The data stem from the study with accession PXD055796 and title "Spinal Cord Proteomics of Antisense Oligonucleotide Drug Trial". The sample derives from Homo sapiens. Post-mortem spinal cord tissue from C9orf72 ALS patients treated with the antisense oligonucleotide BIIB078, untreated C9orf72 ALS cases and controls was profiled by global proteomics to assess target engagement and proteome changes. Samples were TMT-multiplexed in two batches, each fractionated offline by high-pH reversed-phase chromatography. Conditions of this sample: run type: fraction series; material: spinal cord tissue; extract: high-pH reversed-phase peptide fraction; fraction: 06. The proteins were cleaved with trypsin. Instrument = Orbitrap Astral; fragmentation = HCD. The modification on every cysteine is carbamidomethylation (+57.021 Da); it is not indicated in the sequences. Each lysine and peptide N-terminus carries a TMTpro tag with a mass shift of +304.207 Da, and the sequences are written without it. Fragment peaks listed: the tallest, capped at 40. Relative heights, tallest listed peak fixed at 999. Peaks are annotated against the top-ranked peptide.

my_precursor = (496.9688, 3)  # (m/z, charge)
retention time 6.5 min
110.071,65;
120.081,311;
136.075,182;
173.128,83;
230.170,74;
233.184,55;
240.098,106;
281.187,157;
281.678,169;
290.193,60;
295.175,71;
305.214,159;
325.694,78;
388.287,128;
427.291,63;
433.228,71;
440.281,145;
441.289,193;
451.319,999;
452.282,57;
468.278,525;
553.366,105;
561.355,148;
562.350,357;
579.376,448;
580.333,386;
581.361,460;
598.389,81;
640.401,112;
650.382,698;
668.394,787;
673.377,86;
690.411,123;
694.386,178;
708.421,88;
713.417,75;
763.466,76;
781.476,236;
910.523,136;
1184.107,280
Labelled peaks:
- 451.319: y1 +K
- 579.376: y2 +Q
- 290.193: y2(2+)
- 708.421: y3 +E
- 468.278: b1 +Y
- 581.361: b2 +L
- 668.394: b3 +S
- 781.476: b4 +L
- 910.523: b5 +E
- 562.350: y2-NH3
- 281.678: y2-NH3(2+)
- 690.411: y3-H2O
- 650.382: b3-H2O
- 763.466: b4-H2O
- 440.281: a1
- 553.366: a2
- 640.401: a3
- 136.075: imm Y
- 305.214: tag ion
Leading candidate: YLSLEQK, very high, 99%
Intensity explained: 68%
Backbone bonds with an ion: 6 of 6
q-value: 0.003
Protein match: Early endosome antigen 1 (EEA1, Q15075)
Neutral mass: 1487.885 Da
Stretches of unproven order: none